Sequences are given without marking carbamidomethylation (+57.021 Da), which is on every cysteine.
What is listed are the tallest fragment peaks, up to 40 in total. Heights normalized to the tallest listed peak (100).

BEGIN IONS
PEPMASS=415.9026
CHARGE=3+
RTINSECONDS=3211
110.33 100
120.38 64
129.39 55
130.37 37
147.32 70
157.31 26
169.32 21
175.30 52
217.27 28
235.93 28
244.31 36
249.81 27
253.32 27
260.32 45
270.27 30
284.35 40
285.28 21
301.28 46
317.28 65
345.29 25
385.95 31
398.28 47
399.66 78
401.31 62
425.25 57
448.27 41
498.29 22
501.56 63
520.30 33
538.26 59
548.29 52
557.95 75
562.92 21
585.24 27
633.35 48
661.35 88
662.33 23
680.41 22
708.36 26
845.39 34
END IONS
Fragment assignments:
m/z 147.32: y1
m/z 244.31: y2
m/z 301.28: y3
m/z 448.27: y4
m/z 585.24: y5
m/z 845.39: y7
m/z 401.31: b3
m/z 548.29: b4
m/z 661.35: b5
m/z 399.66: b6++
m/z 110.33: imm(H)
m/z 120.38: imm(F)
m/z 662.33: b5 isotope
Call: RPFFLHFGPK (99%)
Modified residues: none; Chemical formula: C63H88N16O11; Theoretical neutral mass: 1244.6818 Da; Mass error: +3.3 ppm; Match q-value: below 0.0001; Source protein: Virion structural protein (SPN3US_0154, G5DEP7); Location: 273-282; Organism: Salmonella phage; Neutral mass: 1244.686 Da

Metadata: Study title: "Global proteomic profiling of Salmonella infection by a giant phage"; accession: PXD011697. Material from Salmonella phage SPN3US was analysed. Recorded for this sample: material: cells; medium: M9CA medium with glucose. The enzyme used for digestion was trypsin. The experiment used Orbitrap Fusion Lumos as its mass spectrometer. MS2 resolution: low (0.5 m/z tolerance).